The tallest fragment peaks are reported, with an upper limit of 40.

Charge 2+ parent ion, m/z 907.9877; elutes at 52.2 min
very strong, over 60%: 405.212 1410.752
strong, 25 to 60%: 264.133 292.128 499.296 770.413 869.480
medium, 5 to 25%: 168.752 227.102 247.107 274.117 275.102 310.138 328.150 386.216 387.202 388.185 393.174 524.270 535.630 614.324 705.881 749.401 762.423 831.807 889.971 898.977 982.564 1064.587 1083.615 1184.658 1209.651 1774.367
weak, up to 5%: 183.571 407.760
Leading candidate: QYLPETTIVGVDINPR
Confidence in the match: 0.99
Calculated mass: 1813.9574 Da
Precursor error: +1.9 ppm
Intensity explained: 87%
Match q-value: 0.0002
Neutral mass: 1813.961 Da
Order taken from the database: Q1-Y2, P4-E5, G10-V11, N14-R16
Fragment ions: 227.102 internal PE; 264.133 a2; 274.117 b2-H2O; 275.102 b2-NH3; 292.128 b2; 310.138 internal PET-H2O; 328.150 internal PET; 386.216 y3; 387.202 b3-H2O; 388.185 b3-NH3; 405.212 b3; 499.296 y4; 614.324 y5; 705.881 y13++; 762.423 y14++; 770.413 y7; 869.480 y8; 898.977 p-H2O++; 982.564 y9; 1083.615 y10; 1184.658 y11; 1410.752 y13

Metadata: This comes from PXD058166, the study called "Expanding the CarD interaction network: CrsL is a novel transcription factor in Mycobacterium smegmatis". The specimen is from Mycolicibacterium smegmatis. Digestion was done with trypsin. Instrument: Orbitrap Fusion Lumos; fragmentation: HCD.